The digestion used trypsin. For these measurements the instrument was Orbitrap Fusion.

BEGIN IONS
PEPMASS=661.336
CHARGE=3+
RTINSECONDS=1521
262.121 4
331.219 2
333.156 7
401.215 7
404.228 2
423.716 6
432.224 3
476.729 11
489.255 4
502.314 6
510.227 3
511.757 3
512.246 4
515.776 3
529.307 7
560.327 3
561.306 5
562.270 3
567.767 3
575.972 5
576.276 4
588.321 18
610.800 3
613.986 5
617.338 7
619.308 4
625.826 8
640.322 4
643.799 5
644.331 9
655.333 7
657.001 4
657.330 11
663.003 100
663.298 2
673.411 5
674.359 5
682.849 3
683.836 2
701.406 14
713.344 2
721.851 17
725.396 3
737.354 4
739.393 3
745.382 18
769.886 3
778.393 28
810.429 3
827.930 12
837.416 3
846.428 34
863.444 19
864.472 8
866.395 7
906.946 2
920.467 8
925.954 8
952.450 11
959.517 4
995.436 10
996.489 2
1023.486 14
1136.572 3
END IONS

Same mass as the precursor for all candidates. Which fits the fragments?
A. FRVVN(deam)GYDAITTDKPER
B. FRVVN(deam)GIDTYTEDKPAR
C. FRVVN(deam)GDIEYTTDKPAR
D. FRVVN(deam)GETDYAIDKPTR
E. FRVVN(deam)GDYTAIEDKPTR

Final answer: A, FRVVN(deam)GYDAITTDKPER. Matched b and y ions: 18 for A, 3 for B, 3 for C, 4 for D and 9 for E.

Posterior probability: 0.90
What each peak is: y7 (846.428), y6 (745.382), b9 (1023.486), b6-NH3 (657.330), b8^2 (476.729), b8 (952.450), y5 (644.331), y3 (401.215), b5 (617.338), y4 (529.307), precursor-H2O^3 (655.333), y7^2 (423.716), b4 (502.314), b6 (674.359), b11^2 (619.308), b9^2 (512.246), y8 (959.517), b7 (837.416), b10 (1136.572), b11-NH3^2 (610.800), y9^2 (515.776)